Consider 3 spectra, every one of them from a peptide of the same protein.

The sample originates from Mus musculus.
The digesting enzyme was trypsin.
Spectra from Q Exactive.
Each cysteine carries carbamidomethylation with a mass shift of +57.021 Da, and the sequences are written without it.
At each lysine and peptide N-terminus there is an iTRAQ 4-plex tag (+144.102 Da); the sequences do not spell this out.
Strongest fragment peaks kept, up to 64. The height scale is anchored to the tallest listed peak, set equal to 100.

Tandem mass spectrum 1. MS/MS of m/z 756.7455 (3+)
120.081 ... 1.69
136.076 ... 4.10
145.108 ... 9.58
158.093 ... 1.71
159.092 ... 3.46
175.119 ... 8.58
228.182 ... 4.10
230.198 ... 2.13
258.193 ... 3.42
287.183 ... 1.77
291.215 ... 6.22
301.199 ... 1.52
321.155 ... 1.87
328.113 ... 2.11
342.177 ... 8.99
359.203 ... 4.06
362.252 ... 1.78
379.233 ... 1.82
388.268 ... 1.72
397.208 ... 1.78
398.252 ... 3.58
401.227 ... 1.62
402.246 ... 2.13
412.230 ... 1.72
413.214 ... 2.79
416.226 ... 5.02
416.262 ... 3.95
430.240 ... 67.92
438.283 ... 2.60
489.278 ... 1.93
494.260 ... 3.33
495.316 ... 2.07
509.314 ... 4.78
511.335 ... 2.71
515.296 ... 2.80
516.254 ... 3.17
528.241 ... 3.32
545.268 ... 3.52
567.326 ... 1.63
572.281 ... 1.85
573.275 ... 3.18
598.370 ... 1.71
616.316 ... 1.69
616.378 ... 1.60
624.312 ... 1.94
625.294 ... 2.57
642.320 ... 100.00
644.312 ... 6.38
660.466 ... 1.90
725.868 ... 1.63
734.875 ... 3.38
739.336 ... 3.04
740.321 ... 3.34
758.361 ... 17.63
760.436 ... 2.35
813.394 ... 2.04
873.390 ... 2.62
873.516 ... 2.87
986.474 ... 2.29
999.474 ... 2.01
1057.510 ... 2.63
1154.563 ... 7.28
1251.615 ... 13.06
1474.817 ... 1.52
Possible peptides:
1. LASLSEKPPAIDWAYYR 99%
Matched peaks:
120.081 ... 1.69 "none"
136.076 ... 4.10 "imm. Y"
145.108 ... 9.58 "tag ion"
158.093 ... 1.71 "y1-NH3"
159.092 ... 3.46 "imm. W"
175.119 ... 8.58 "y1"
228.182 ... 4.10 "none"
230.198 ... 2.13 "a1"
258.193 ... 3.42 "b1"
287.183 ... 1.77 "none"
291.215 ... 6.22 "none"
301.199 ... 1.52 "none"
321.155 ... 1.87 "y2-NH3"
328.113 ... 2.11 "none"
342.177 ... 8.99 "none"
359.203 ... 4.06 "none"
362.252 ... 1.78 "none"
379.233 ... 1.82 "int PPAI"
388.268 ... 1.72 "a3"
397.208 ... 1.78 "int PAID"
398.252 ... 3.58 "b3-H2O"
401.227 ... 1.62 "none"
402.246 ... 2.13 "none"
412.230 ... 1.72 "none"
413.214 ... 2.79 "none"
416.226 ... 5.02 "none"
416.262 ... 3.95 "b3"
430.240 ... 67.92 "none"
438.283 ... 2.60 "none"
489.278 ... 1.93 "int SEK"
494.260 ... 3.33 "int PPAID"
495.316 ... 2.07 "none"
509.314 ... 4.78 "b7^2"
511.335 ... 2.71 "b4-H2O"
515.296 ... 2.80 "none"
516.254 ... 3.17 "none"
528.241 ... 3.32 "none"
545.268 ... 3.52 "none"
567.326 ... 1.63 "none"
572.281 ... 1.85 "y4"
573.275 ... 3.18 "none"
598.370 ... 1.71 "b5-H2O"
616.316 ... 1.69 "none"
616.378 ... 1.60 "b5"
624.312 ... 1.94 "none"
625.294 ... 2.57 "none"
642.320 ... 100.00 "none"
644.312 ... 6.38 "none"
660.466 ... 1.90 "none"
725.868 ... 1.63 "none"
734.875 ... 3.38 "none"
739.336 ... 3.04 "none"
740.321 ... 3.34 "none"
758.361 ... 17.63 "y5"
760.436 ... 2.35 "none"
813.394 ... 2.04 "none"
873.390 ... 2.62 "y6"
873.516 ... 2.87 "none"
986.474 ... 2.29 "y7"
999.474 ... 2.01 "none"
1057.510 ... 2.63 "y8"
1154.563 ... 7.28 "y9"
1251.615 ... 13.06 "y10"
1474.817 ... 1.52 "none"

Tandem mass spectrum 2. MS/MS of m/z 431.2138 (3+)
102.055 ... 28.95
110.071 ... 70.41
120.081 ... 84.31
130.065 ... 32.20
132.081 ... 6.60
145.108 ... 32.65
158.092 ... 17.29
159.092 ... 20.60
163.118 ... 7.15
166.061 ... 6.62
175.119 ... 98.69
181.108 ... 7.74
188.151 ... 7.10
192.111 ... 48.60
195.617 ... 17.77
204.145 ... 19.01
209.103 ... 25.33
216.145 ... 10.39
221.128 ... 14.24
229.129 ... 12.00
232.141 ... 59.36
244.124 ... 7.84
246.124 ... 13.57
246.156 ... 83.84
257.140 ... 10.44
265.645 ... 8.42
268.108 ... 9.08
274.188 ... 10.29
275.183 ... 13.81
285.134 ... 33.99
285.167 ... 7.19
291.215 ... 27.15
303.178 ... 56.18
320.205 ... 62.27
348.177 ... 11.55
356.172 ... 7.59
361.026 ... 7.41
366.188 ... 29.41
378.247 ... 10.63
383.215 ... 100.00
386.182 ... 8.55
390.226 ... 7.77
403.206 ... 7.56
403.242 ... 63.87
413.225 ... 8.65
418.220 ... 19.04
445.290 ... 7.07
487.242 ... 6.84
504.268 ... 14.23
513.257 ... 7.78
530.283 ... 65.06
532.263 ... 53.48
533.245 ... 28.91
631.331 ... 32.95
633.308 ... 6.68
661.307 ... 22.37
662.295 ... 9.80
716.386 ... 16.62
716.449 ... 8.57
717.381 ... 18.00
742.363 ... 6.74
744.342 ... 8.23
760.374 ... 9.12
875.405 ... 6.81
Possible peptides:
1. SWNETFHAR 99%
Matched peaks:
102.055 ... 28.95 "imm. E"
110.071 ... 70.41 "imm. H"
120.081 ... 84.31 "imm. F"
130.065 ... 32.20 "none"
132.081 ... 6.60 "none"
145.108 ... 32.65 "tag ion"
158.092 ... 17.29 "y1-NH3"
159.092 ... 20.60 "imm. W"
163.118 ... 7.15 "none"
166.061 ... 6.62 "none"
175.119 ... 98.69 "y1"
181.108 ... 7.74 "int HA-CO"
188.151 ... 7.10 "none"
192.111 ... 48.60 "y3^2"
195.617 ... 17.77 "none"
204.145 ... 19.01 "a1"
209.103 ... 25.33 "int HA"
216.145 ... 10.39 "none"
221.128 ... 14.24 "none"
229.129 ... 12.00 "y2-NH3"
232.141 ... 59.36 "b1"
244.124 ... 7.84 "none"
246.124 ... 13.57 "none"
246.156 ... 83.84 "y2"
257.140 ... 10.44 "int FH-CO"
265.645 ... 8.42 "y4^2"
268.108 ... 9.08 "none"
274.188 ... 10.29 "none"
275.183 ... 13.81 "none"
285.134 ... 33.99 "int FH"
285.167 ... 7.19 "none"
291.215 ... 27.15 "none"
303.178 ... 56.18 "none"
320.205 ... 62.27 "none"
348.177 ... 11.55 "none"
356.172 ... 7.59 "int FHA"
361.026 ... 7.41 "none"
366.188 ... 29.41 "y3-NH3"
378.247 ... 10.63 "none"
383.215 ... 100.00 "y3"
386.182 ... 8.55 "int TFH"
390.226 ... 7.77 "a2"
403.206 ... 7.56 "none"
403.242 ... 63.87 "none"
413.225 ... 8.65 "none"
418.220 ... 19.04 "b2"
445.290 ... 7.07 "none"
487.242 ... 6.84 "none"
504.268 ... 14.23 "a3"
513.257 ... 7.78 "y4-NH3"
530.283 ... 65.06 "y4"
532.263 ... 53.48 "b3"
533.245 ... 28.91 "none"
631.331 ... 32.95 "y5"
633.308 ... 6.68 "a4"
661.307 ... 22.37 "b4"
662.295 ... 9.80 "none"
716.386 ... 16.62 "none"
716.449 ... 8.57 "none"
717.381 ... 18.00 "none"
742.363 ... 6.74 "y6-H2O"
744.342 ... 8.23 "b5-H2O"
760.374 ... 9.12 "y6"
875.405 ... 6.81 "none"

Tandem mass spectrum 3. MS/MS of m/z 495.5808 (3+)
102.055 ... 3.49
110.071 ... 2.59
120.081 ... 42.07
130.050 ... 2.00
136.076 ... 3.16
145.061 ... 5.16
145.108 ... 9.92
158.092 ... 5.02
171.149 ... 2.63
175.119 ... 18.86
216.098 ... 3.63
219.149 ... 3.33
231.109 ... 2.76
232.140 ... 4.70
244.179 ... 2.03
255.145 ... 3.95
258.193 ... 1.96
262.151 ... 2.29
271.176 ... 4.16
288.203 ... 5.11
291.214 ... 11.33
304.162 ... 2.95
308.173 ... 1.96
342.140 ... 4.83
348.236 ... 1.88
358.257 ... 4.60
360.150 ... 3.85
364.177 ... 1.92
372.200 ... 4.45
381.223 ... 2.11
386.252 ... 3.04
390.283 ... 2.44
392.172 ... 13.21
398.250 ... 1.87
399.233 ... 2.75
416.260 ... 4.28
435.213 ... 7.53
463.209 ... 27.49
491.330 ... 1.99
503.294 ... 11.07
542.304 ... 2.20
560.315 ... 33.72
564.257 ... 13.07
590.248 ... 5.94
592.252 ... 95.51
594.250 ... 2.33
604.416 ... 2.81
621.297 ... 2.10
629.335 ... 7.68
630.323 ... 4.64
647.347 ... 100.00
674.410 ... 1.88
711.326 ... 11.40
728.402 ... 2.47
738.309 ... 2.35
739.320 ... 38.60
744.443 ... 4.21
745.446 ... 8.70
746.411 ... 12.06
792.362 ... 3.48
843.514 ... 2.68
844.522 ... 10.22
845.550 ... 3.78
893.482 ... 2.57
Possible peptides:
1. SCAEFVSGSQLR 99%
Matched peaks:
102.055 ... 3.49 "imm. E"
110.071 ... 2.59 "none"
120.081 ... 42.07 "imm. F"
130.050 ... 2.00 "none"
136.076 ... 3.16 "none"
145.061 ... 5.16 "int SG"
145.108 ... 9.92 "tag ion"
158.092 ... 5.02 "y1-NH3"
171.149 ... 2.63 "none"
175.119 ... 18.86 "y1"
216.098 ... 3.63 "int SQ"
219.149 ... 3.33 "none"
231.109 ... 2.76 "none"
232.140 ... 4.70 "b1"
244.179 ... 2.03 "none"
255.145 ... 3.95 "none"
258.193 ... 1.96 "none"
262.151 ... 2.29 "none"
271.176 ... 4.16 "y2-NH3"
288.203 ... 5.11 "y2"
291.214 ... 11.33 "none"
304.162 ... 2.95 "none"
308.173 ... 1.96 "none"
342.140 ... 4.83 "none"
348.236 ... 1.88 "none"
358.257 ... 4.60 "none"
360.150 ... 3.85 "int SGSQ"
364.177 ... 1.92 "a2"
372.200 ... 4.45 "none"
381.223 ... 2.11 "none"
386.252 ... 3.04 "none"
390.283 ... 2.44 "none"
392.172 ... 13.21 "b2"
398.250 ... 1.87 "y3-H2O"
399.233 ... 2.75 "y3-NH3"
416.260 ... 4.28 "y3"
435.213 ... 7.53 "a3"
463.209 ... 27.49 "b3"
491.330 ... 1.99 "none"
503.294 ... 11.07 "y4"
542.304 ... 2.20 "y5-H2O"
560.315 ... 33.72 "y5"
564.257 ... 13.07 "a4"
590.248 ... 5.94 "none"
592.252 ... 95.51 "b4"
594.250 ... 2.33 "none"
604.416 ... 2.81 "none"
621.297 ... 2.10 "none"
629.335 ... 7.68 "y6-H2O"
630.323 ... 4.64 "y6-NH3"
647.347 ... 100.00 "y6"
674.410 ... 1.88 "none"
711.326 ... 11.40 "a5"
728.402 ... 2.47 "y7-H2O"
738.309 ... 2.35 "none"
739.320 ... 38.60 "b5"
744.443 ... 4.21 "none"
745.446 ... 8.70 "none"
746.411 ... 12.06 "y7"
792.362 ... 3.48 "none"
843.514 ... 2.68 "none"
844.522 ... 10.22 "none"
845.550 ... 3.78 "none"
893.482 ... 2.57 "y8"

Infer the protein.
ATP synthase peripheral stalk subunit d, mitochondrial (Atp5pd, Q9DCX2).

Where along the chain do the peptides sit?
SWNETFHAR (33-41), LASLSEKPPAIDWAYYR (42-58), SCAEFVSGSQLR (100-111).

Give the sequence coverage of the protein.
Sequence coverage: 38/161 residues, 24%.